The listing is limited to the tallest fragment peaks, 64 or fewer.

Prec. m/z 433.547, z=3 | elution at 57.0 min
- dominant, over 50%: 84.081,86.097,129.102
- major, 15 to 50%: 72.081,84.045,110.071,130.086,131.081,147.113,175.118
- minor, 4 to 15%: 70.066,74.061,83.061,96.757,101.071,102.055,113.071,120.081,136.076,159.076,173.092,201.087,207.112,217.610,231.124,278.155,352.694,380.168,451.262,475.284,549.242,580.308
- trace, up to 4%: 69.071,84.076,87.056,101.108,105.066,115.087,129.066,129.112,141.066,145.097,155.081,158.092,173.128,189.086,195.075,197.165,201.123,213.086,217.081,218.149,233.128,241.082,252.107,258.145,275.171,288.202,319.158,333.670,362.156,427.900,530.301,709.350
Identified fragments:
- immonium V, 72.081
- immonium T, 74.061
- immonium Q-NH3, 84.045
- immonium L/I, 86.097
- immonium N, 87.056
- immonium Q, 101.071
- immonium H, 110.071
- immonium R, 129.112
- y1-NH3, 158.092
- y1, 175.118
- y3^2, 217.610
- b2, 252.107
- VGT internal, 258.145
- b6^2, 319.158
- b3-H2O, 362.156
- b3, 380.168
- y4, 549.242
Leading candidate: HNQVGTIDC(cam)VR [95%]
Mods: carbamidomethylation on C9
Chemical formula: C52H87N19O18S
Monoisotopic mass: 1297.6197 Da
Share of listed intensity explained: 38%
Cleavages seen: 6 of 10
Source protein: Melanotransferrin (TRIADDRAFT_52263, B3RM77)
Position in protein: 46-56
Observed mass: 1297.619 Da

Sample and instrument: Taxon: Trichoplax sp. H2. Sample conditions: material: whole animals. The sample was digested using trypsin. Fragment spectra were generated by HCD and measured on Q Exactive.